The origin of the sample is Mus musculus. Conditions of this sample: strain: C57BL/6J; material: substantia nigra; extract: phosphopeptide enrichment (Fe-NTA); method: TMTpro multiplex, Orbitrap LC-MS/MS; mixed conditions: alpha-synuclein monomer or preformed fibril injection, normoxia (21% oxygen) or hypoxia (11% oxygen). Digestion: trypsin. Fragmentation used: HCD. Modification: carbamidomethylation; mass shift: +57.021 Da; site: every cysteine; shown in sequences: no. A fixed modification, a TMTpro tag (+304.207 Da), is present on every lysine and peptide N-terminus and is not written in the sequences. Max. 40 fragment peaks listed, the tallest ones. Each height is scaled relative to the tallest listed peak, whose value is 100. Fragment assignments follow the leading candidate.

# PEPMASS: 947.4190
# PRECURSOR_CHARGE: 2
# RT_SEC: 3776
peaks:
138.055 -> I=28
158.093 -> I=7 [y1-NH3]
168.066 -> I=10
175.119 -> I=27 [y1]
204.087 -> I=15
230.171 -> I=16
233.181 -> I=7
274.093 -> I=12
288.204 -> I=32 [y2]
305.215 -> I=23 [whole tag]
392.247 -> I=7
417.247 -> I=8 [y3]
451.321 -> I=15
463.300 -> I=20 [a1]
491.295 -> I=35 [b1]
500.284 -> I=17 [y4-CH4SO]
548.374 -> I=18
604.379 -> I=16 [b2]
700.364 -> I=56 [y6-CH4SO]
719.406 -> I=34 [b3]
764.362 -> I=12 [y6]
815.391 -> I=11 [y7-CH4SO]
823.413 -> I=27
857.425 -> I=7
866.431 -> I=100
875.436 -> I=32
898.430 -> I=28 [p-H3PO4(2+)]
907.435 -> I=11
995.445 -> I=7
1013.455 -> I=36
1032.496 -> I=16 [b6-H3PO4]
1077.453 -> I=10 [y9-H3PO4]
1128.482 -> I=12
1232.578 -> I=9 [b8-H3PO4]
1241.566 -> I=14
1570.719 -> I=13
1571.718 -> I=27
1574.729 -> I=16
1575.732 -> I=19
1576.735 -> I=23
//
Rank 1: WLDES[+79.9663]DAEM[+15.9949]ELR (confident)
Modifications: phosphorylation on S5 and oxidation on M9 | Chemical formula: C71[13C]7H122N17[15N]2O31PS | Precursor error: +2.5 ppm | Share of listed intensity explained: 43% | Bonds covered: 7 of 11 | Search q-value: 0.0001 | Species: Mus musculus | Measured neutral mass: 1892.823 Da | Order not shown by the fragments: E4-D6, A7-M9